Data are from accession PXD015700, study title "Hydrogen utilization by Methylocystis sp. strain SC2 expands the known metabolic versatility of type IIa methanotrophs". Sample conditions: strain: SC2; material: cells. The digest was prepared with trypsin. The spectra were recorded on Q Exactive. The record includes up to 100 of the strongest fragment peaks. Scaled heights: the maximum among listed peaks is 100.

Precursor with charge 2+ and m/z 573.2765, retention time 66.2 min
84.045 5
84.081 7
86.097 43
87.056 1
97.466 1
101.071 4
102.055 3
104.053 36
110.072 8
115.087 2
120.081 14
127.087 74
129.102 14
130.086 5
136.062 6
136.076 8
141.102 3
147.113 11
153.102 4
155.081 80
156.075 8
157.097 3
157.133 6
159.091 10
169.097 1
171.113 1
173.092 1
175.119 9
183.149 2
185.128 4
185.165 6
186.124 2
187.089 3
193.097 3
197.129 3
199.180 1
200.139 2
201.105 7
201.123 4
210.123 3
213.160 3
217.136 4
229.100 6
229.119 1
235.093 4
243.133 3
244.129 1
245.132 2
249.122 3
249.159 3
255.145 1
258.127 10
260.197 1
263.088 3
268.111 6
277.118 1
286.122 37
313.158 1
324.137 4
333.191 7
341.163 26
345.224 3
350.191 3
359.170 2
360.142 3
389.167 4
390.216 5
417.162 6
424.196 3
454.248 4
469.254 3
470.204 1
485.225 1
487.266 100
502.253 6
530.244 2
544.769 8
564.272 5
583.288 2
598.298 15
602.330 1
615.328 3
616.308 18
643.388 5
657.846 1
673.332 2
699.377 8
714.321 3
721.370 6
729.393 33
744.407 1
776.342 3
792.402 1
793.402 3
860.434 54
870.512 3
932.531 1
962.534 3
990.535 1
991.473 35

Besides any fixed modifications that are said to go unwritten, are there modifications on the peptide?
Nope.

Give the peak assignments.
147.113: y1
333.191: y2
390.216: y3
487.266: y4
616.308: y5
729.393: y6
860.434: y7
991.473: y8
544.769: y9^2+
155.081: b2
286.122: b3
417.162: b4
530.244: b5
129.102: y1-H2O
130.086: y1-NH3
469.254: y4-H2O
598.298: y5-H2O
268.111: b3-H2O
127.087: a2
258.127: a3
389.167: a4
502.253: a5
564.272: precursor-H2O^2+
201.105: PM-CO internal
217.136: MI-CO internal
229.100: PM internal
235.093: MM-CO internal
243.133: IE internal
245.132: MI internal
263.088: MM internal
341.163: PGW internal
360.142: PMM internal
470.204: EPGW internal
84.045: immonium E-H2O
84.081: immonium K-NH3
86.097: immonium L/I
102.055: immonium E
104.053: immonium M
159.091: immonium W

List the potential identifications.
{"GPMMIEPGWK": "confident"}

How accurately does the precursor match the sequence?
The error is -2.2 ppm, given a calculated m/z of 573.2777.